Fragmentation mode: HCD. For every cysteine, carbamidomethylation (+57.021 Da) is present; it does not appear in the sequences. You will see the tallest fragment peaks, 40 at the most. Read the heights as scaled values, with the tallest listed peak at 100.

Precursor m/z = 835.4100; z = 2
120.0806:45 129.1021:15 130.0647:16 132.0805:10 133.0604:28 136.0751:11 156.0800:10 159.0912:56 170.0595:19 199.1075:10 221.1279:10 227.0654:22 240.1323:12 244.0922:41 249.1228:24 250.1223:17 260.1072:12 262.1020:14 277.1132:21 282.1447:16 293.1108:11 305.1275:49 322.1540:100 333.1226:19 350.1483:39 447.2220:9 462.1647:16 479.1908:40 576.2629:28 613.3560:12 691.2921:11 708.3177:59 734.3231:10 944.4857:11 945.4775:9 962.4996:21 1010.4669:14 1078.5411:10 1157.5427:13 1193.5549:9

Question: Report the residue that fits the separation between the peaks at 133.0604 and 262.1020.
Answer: The interval measures 129.0416 and matches glutamate (E), residue mass 129.0426.

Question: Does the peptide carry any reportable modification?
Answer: No modification to report.

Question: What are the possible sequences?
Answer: WYEIEKIPTTFEN [0.99]

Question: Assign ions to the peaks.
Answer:
| m/z | ion |
|---|---|
| 133.0604 | y1 |
| 262.1020 | y2 |
| 708.3177 | y6 |
| 1078.5411 | y9 |
| 350.1483 | b2 |
| 479.1908 | b3 |
| 962.4996 | b7 |
| 244.0922 | y2-18 |
| 691.2921 | y6-17 |
| 944.4857 | b7-18 |
| 945.4775 | b7-17 |
| 322.1540 | a2 |
| 199.1075 | internal PT |
| 221.1279 | internal TF-28 |
| 249.1228 | internal TF |
| 293.1108 | internal YE |
| 447.2220 | internal PTTF |
| 576.2629 | internal PTTFE |
| 120.0806 | Imm-F |
| 136.0751 | Imm-Y |
| 159.0912 | Imm-W |